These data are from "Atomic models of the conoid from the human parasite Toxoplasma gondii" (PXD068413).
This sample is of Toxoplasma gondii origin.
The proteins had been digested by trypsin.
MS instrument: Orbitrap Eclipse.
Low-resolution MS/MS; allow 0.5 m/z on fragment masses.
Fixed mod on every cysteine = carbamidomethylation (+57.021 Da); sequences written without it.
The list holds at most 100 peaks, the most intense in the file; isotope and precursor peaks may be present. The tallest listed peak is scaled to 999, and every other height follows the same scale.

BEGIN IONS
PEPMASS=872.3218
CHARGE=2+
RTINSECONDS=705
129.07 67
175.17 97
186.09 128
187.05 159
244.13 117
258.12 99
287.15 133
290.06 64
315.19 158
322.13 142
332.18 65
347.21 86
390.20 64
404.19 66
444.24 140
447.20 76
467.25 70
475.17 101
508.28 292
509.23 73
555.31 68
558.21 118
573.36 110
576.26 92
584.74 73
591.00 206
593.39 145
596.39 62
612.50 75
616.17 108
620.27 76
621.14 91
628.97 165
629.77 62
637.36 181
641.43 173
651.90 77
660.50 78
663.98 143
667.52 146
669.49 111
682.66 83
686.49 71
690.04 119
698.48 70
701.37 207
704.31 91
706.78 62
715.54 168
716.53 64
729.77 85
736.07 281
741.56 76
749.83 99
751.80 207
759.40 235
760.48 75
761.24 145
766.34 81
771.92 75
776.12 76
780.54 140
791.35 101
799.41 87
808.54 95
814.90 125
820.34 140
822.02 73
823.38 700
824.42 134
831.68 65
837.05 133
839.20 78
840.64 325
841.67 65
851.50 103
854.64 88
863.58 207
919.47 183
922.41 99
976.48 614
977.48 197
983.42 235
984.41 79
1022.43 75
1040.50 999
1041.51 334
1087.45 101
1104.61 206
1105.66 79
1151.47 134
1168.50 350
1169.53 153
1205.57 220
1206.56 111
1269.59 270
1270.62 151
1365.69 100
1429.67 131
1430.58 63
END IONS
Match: AGGECTQGCGEEGEM[Oxidation]R
Match confidence: 0.99
Modified residues: oxidation on M15
Chemical formula: C63H102N22O30S3
Theoretical neutral mass: 1742.6294 Da
Explained intensity: 45%
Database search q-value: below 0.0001
Protein match: NLI interacting factor family phosphatase (TGME49_202550, S8F348)
Order taken from the database: G13-E14
Identified fragments:
129.07	b2
175.17	y1
186.09	b3
287.15	a4
315.19	b4
322.13	y2
447.20	a5
475.17	b5
508.28	y4
509.23	y4 isotope
558.21	b6-18
576.26	b6
584.74	y10^2+
620.27	y5-17
637.36	y5
704.31	b7
715.54	y12^2+
761.24	b8
766.34	y6
808.54	y14^2+
823.38	y7
824.42	y7 isotope
837.05	y15^2+
863.58	precursor-18^2+
983.42	y8
984.41	y8 isotope
1022.43	y9-18
1040.50	y9
1041.51	y9 isotope
1151.47	y10-17
1168.50	y10
1169.53	y10 isotope
1269.59	y11
1270.62	y11 isotope
1429.67	y12
1430.58	y12 isotope